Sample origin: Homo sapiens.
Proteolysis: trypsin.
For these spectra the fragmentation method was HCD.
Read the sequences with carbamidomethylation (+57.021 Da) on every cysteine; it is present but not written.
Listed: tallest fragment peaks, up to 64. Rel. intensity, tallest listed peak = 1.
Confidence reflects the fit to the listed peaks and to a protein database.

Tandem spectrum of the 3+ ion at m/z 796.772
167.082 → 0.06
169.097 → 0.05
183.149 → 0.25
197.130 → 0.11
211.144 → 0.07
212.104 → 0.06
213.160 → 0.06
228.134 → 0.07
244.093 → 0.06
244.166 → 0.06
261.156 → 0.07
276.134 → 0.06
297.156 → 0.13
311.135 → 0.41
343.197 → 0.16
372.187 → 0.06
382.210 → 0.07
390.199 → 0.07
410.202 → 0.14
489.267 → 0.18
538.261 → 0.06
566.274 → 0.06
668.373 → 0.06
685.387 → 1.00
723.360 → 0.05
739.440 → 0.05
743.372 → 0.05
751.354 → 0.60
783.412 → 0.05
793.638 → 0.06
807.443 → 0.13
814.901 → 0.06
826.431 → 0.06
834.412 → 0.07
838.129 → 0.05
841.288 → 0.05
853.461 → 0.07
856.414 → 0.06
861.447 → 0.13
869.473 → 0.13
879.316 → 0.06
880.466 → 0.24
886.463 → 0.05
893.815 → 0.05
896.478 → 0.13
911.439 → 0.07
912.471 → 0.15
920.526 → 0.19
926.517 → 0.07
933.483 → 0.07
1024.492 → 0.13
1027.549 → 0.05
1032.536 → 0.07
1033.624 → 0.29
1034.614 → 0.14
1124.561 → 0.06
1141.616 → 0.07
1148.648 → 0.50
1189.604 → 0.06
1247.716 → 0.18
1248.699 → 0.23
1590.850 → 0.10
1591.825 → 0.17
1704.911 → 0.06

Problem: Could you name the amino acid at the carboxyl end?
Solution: Lysine [K].

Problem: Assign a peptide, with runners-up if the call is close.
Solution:
- (pyro)-QAQVQIRILDVNDNIPVVENK (confidence 99%)

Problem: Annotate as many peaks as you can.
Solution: 261.156: y(2); 390.199: y(3); 489.267: y(4); 685.387: y(6); 343.197: y(6)^2; 1027.549: y(9); 869.473: y(15)^2; 311.135: b(3); 410.202: b(4); 538.261: b(5); 807.443: b(7); 920.526: b(8); 1033.624: b(9); 1148.648: b(10); 1247.716: b(11); 1590.850: b(14); 372.187: y(3)-18; 668.373: y(6)-17; 1124.561: y(10)-17; 382.210: a(4); 183.149: internal-IP-28; 197.130: internal-PV; 211.144: internal-IP; 228.134: internal-QV; 244.093: internal-EN